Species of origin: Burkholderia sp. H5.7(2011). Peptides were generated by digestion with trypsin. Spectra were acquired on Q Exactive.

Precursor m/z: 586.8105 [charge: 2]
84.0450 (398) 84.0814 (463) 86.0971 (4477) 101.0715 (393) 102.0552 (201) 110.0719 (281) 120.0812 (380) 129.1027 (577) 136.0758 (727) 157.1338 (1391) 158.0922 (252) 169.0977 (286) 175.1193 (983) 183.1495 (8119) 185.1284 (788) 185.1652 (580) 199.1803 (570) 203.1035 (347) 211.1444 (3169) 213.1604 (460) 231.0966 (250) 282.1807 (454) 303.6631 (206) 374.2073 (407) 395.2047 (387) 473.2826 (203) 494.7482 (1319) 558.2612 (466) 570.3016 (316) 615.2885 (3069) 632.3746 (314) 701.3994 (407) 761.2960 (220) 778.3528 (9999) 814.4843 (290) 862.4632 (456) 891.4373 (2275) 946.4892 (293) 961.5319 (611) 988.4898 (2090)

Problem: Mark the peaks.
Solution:
175.1193	y1 +R
395.2047	y3 +GY
615.2885	y5 +GY
778.3528	y6 +Y
891.4373	y7 +I
988.4898	y8 +P
494.7482	y8^2
185.1284	b2 +LA
282.1807	b3 +P
158.0922	y1-17
157.1338	a2
169.0977	AP internal
183.1495	PI-28 internal
211.1444	PI internal
374.2073	PIY internal
86.0971	L/I immonium
136.0758	Y immonium

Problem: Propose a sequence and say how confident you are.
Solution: LAPIYGYGYR
Posterior probability: 0.99

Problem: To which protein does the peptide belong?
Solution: DNA-binding response regulator (C5615_11135, A0A2S8IXN8, Burkholderia cepacia), residues 215 to 224; it is shared, with other genes numbering 2.

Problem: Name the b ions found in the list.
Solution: b2 and b3.